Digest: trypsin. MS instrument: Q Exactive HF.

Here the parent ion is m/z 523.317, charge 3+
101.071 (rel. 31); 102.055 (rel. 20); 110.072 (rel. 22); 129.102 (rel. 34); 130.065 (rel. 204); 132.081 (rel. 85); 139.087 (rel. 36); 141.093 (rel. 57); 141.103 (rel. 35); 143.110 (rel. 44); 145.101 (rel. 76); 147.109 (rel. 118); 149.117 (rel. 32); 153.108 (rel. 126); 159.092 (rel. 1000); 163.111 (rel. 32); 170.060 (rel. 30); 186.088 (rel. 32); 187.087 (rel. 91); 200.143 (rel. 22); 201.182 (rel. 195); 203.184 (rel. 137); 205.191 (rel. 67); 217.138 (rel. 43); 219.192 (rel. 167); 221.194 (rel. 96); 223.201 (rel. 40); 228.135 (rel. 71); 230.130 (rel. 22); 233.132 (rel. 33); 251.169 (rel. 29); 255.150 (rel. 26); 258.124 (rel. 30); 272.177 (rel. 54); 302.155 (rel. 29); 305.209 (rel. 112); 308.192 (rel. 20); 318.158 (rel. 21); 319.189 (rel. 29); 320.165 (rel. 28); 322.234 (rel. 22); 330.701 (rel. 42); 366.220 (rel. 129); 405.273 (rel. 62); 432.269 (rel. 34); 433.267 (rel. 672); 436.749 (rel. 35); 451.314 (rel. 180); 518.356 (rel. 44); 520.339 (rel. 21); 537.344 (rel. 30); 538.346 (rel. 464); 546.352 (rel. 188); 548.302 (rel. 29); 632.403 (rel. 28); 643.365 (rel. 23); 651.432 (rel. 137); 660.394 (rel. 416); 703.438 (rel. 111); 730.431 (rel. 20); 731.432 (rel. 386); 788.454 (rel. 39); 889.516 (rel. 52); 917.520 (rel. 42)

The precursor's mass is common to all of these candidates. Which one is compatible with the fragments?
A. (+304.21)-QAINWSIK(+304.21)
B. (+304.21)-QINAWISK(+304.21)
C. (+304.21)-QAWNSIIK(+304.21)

Answer: B
Counting the matched b and y ions gives 5 for A, 8 for B and 2 for C.

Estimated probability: 99%
Ion assignments:
  451.314 y1 +K(+304.21)
  538.346 y2 +S
  651.432 y3 +I
  433.267 b1 +(+304.21)-Q
  546.352 b2 +I
  660.394 b3 +N
  731.432 b4 +A
  917.520 b5 +W
  520.339 y2-H2O
  643.365 b3-NH3
  405.273 a1
  518.356 a2
  632.403 a3
  703.438 a4
  889.516 a5
  186.088 int(NA)
  258.124 int(AW)
  101.071 immonium Q
  159.092 immonium W
  305.209 tag ion